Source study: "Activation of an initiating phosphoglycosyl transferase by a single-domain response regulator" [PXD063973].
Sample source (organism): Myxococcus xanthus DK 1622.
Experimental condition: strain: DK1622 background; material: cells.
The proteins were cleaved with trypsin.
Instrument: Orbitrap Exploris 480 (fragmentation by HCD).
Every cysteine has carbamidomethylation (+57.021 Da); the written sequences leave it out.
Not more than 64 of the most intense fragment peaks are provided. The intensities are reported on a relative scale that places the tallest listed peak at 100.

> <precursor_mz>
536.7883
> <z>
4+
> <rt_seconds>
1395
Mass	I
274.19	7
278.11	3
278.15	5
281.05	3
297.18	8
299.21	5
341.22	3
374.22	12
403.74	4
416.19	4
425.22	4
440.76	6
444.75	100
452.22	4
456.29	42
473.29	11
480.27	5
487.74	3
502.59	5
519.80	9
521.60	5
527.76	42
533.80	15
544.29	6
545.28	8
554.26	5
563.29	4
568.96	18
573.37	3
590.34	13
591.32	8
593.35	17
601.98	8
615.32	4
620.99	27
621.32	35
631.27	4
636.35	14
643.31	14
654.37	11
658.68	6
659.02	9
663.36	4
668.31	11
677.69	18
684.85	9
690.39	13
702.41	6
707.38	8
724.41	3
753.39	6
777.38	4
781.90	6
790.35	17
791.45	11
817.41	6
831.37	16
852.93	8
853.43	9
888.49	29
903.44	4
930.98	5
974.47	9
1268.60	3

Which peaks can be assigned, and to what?
y4 = 456.29, y5 = 593.35, y5^2 = 297.18, y7^2 = 403.74, y12^2 = 684.85, y13^2 = 753.39, y13^3 = 502.59, y14^2 = 781.90, y14^3 = 521.60, y15^2 = 817.41, y15^3 = 545.28, y16^2 = 852.93, y16^3 = 568.96, y17^3 = 601.98, y18^2 = 930.98, y18^3 = 620.99, y19^3 = 658.68, y20^3 = 677.69, b4 = 341.22, y18^3 isotope = 621.32, y19^3 isotope = 659.02, y16^2 isotope = 853.43

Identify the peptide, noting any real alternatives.
1. LGLGVAAGHGLNYDNVHPIAR - firm

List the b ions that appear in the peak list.
b4.